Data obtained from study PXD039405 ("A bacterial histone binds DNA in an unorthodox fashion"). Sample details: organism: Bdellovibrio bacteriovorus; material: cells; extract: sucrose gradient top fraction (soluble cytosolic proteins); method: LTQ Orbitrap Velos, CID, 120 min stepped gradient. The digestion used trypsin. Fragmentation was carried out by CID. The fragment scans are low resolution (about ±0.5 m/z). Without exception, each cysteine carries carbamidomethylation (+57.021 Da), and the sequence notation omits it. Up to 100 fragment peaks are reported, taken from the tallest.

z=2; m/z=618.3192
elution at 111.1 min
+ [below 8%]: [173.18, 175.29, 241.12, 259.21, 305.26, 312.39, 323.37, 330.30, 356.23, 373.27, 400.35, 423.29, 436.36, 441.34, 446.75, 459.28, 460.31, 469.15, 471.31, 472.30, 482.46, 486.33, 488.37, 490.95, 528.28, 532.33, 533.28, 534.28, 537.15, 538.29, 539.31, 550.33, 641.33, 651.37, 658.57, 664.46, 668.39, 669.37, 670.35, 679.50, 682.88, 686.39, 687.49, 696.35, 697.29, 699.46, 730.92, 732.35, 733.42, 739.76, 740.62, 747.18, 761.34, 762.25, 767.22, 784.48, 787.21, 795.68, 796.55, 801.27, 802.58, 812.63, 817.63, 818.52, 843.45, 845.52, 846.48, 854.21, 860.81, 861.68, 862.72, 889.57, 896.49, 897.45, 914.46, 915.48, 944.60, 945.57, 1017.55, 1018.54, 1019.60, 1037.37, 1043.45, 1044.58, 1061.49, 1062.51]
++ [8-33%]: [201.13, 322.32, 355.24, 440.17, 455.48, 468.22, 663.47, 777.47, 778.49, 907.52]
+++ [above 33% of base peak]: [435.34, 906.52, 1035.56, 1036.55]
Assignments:
173.18: a(2)
175.29: y(1)
201.13: b(2)
305.26: y(2)-17
322.32: y(2)
330.30: b(3)
435.34: y(3)
436.36: y(3) M+1
459.28: b(4)
460.31: b(4) M+1
532.33: y(4)-18
533.28: y(4)-17
550.33: y(4)
663.47: y(5)
664.46: y(5) M+1
668.39: b(6)-18
669.37: b(6)-17
670.35: b(6)-17 M+1
686.39: b(6)
777.47: y(6)
778.49: y(6) M+1
889.57: y(7)-17
896.49: b(8)-18
897.45: b(8)-17
906.52: y(7)
907.52: y(7) M+1
914.46: b(8)
915.48: b(8) M+1
1017.55: y(8)-18
1035.56: y(8)
1036.55: y(8) M+1
1061.49: b(9)
1062.51: b(9) M+1
Candidate sequences:
#1 TVEENLDLFR [almost certain, 99%]
PTMs: none
Theoretical neutral mass: 1234.6194 Da
Error: +3.6 ppm
Intensity explained: 65%
Taxon: Bdellovibrio bacteriovorus
Measured neutral mass: 1234.624 Da